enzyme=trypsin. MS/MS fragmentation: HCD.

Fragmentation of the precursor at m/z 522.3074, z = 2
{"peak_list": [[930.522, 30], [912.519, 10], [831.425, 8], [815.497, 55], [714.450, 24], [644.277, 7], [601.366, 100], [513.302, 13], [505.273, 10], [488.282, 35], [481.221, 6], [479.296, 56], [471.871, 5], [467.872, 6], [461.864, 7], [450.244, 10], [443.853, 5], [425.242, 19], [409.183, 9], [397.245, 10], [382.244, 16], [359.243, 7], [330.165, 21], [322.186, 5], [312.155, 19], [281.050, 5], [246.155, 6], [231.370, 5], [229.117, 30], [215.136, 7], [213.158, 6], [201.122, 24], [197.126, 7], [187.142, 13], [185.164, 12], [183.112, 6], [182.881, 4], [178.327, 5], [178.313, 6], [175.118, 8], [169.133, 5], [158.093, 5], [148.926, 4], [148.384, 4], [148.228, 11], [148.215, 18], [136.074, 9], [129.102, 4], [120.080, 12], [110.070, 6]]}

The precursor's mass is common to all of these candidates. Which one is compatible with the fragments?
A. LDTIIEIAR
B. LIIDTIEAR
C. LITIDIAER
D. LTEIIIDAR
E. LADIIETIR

Option A. Number of matched b and y ions: 10 for A, 4 for B, 3 for C, 4 for D and 2 for E.

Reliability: near certain, 99%
Assignments: y1-NH3 at 158.093; y1 at 175.118; int(TI-CO) at 187.142; int(TI-H2O) at 197.126; a2 at 201.122; int(TI) at 215.136; b2 at 229.117; y2 at 246.155; b3-H2O at 312.155; b3 at 330.165; y3 at 359.243; b4-H2O at 425.242; y4 at 488.282; p-H2O^2 at 513.302; y5 at 601.366; y6 at 714.450; y7 at 815.497; y8-H2O at 912.519; y8 at 930.522